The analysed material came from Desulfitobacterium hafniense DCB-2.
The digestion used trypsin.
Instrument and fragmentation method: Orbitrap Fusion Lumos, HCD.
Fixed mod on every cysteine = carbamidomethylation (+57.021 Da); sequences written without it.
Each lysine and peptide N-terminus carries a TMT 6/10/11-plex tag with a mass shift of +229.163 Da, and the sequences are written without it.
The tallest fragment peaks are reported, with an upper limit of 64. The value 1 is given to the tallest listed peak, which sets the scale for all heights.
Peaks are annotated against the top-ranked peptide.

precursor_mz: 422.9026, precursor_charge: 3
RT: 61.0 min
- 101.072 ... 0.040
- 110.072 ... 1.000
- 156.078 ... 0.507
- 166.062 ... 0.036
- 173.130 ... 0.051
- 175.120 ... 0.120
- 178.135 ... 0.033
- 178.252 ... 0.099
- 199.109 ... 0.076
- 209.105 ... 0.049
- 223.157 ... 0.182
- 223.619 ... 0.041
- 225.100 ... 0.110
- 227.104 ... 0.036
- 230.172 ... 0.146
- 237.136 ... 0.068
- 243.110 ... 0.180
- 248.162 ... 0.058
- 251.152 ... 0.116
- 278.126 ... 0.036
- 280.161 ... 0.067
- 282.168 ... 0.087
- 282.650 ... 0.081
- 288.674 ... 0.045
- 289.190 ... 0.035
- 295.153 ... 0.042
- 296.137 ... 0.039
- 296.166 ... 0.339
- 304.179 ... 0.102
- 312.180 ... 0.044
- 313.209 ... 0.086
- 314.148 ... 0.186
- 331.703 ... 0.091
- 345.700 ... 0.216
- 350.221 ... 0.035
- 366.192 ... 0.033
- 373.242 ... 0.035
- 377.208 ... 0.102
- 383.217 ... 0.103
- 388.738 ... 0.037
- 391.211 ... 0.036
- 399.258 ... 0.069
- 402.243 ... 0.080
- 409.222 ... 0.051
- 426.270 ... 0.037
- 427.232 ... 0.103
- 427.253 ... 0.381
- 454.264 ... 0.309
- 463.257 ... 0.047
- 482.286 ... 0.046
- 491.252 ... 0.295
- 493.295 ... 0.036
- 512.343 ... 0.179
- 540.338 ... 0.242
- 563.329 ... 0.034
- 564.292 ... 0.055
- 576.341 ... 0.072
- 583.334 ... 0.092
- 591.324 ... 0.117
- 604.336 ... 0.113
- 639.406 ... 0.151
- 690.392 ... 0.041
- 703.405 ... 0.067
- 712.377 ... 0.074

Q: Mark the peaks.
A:
- 156.078: y1
- 243.110: y2
- 314.148: y3
- 427.232: y4
- 564.292: y5
- 282.650: y5²⁺
- 377.208: b1
- 491.252: b2
- 604.336: b3
- 703.405: b4
- 225.100: y2-H2O
- 296.137: y3-H2O
- 409.222: y4-H2O
- 427.253: b2-CH4SO
- 540.338: b3-CH4SO
- 639.406: b4-CH4SO
- 463.257: a2
- 576.341: a3
- 223.157: internal HI-CO
- 237.136: internal VH
- 251.152: internal HI
- 350.221: internal IVH
- 110.072: imm H
- 230.172: whole tag

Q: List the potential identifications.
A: M(+15.99)NIVHIASH
Reliability: high, 99%
Also possible: none close

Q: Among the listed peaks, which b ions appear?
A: b1, b2, b3 and b4.

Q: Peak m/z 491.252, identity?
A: The ion b2 accounts for m/z 491.252: the first 2 residues (MN), charge 1+.